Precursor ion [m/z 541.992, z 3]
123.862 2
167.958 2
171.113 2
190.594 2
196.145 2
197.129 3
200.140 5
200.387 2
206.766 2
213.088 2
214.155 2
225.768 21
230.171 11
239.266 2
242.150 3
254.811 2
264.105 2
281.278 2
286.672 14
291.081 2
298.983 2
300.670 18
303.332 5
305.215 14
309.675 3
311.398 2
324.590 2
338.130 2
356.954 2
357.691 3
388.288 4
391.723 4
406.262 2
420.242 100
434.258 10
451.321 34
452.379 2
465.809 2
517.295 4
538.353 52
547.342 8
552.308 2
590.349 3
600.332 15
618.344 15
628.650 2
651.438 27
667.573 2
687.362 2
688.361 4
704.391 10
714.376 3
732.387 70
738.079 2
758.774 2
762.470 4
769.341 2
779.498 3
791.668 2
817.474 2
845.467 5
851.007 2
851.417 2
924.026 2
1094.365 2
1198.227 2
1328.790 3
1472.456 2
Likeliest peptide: (+304.21)-DPTNIQLSK(+304.21)
Confidence: 0.99
Runners-up: n/a
Modifications: a TMTpro tag on the N-terminus and a TMTpro tag on K9; Monoisotopic mass: 1622.9489 Da; Matched intensity: 66%; Order not fixed by the main ion series: none
Marked peaks:
internal IQ-CO	214.16
internal IQ	242.15
cleaved tag	305.22
b1	420.24
y1	451.32
b2	517.30
y2	538.35
a3	590.35
b3-H2O	600.33
b3	618.34
y3	651.44
a4	704.39
b4-H2O	714.38
b4	732.39
y4-NH3	762.47
y4	779.50
a5	817.47
b5	845.47

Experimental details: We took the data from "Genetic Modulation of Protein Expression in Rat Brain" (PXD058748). Sample organism: Rattus norvegicus. Proteins were digested with trypsin. Spectra were acquired by HCD fragmentation; the instrument was Orbitrap Fusion.